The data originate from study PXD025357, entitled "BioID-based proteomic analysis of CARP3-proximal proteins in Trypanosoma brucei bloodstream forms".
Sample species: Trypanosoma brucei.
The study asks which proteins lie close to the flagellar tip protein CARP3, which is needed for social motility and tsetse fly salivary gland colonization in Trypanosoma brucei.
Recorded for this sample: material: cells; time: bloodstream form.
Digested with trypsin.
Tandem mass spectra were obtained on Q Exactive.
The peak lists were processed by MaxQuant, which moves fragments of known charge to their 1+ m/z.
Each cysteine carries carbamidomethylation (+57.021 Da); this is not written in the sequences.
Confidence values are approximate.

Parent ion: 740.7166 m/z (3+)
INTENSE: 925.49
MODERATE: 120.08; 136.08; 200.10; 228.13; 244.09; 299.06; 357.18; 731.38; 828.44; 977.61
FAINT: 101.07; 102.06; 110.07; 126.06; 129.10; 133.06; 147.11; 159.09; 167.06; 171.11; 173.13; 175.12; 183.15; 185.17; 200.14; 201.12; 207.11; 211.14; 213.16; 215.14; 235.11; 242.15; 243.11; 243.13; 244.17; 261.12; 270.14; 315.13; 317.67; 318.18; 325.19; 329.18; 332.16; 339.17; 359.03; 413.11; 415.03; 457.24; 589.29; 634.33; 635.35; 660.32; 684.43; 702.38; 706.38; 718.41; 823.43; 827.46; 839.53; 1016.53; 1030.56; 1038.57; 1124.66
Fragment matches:
175.12	y1 +R
634.33	y6
317.67	y6^2+
731.38	y7 +P
828.44	y8 +P
925.49	y9 +P
1038.57	y10 +L
235.11	b2 +SF
718.41	b7
207.11	a2
228.13	int AVG
102.06	E immonium
120.08	F immonium
136.08	Y immonium
Candidate peptides: {"SFISLAVGDEYLPPPPGGTFR": "90%"}
Mass error: +0.8 ppm; Bond coverage: 8 of 20; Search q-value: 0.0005; Protein: Cilia-and flagella-associated protein 96 (Tb11.01.4030, Q382W0); Protein positions: 47-67; Residues the ladder does not order: S1-F2, I3-V7, G8-Y11, P16-F20